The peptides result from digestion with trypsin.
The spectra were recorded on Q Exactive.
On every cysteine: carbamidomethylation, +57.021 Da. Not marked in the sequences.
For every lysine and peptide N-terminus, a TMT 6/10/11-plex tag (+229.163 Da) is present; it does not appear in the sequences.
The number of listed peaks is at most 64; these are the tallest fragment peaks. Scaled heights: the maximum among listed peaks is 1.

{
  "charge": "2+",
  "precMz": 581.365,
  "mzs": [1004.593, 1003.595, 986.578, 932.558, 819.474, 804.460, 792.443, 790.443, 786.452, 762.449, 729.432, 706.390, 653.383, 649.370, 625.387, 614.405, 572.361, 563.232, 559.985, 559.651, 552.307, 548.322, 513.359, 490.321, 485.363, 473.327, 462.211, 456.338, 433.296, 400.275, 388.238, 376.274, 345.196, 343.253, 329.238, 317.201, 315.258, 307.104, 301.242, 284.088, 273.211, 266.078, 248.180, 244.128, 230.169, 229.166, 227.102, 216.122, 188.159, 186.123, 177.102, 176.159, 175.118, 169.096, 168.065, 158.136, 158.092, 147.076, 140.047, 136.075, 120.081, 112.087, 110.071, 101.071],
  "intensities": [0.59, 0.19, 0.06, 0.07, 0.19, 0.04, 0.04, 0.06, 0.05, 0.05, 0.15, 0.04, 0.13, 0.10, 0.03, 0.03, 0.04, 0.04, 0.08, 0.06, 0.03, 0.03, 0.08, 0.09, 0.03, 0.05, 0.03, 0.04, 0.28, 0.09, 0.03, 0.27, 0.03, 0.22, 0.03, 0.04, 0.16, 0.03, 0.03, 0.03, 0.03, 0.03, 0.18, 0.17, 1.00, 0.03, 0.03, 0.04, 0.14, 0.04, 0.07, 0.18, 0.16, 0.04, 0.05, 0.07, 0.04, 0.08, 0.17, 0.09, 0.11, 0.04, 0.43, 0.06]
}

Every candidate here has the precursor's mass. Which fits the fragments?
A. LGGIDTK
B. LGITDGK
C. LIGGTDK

Choice B, LGITDGK. b and y ions matched to peaks: 6 for A, 12 for B and 8 for C.

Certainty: high, 99%
Ion assignments:
| m/z | ion |
|---|---|
| 230.17 | whole tag |
| 315.26 | a1 |
| 343.25 | b1 |
| 376.27 | y1 |
| 400.28 | b2 |
| 433.30 | y2 |
| 485.36 | a3 |
| 513.36 | b3 |
| 548.32 | y3 |
| 572.36 | precursor-18(2+) |
| 614.41 | b4 |
| 649.37 | y4 |
| 729.43 | b5 |
| 762.45 | y5 |
| 786.45 | b6 |
| 819.47 | y6 |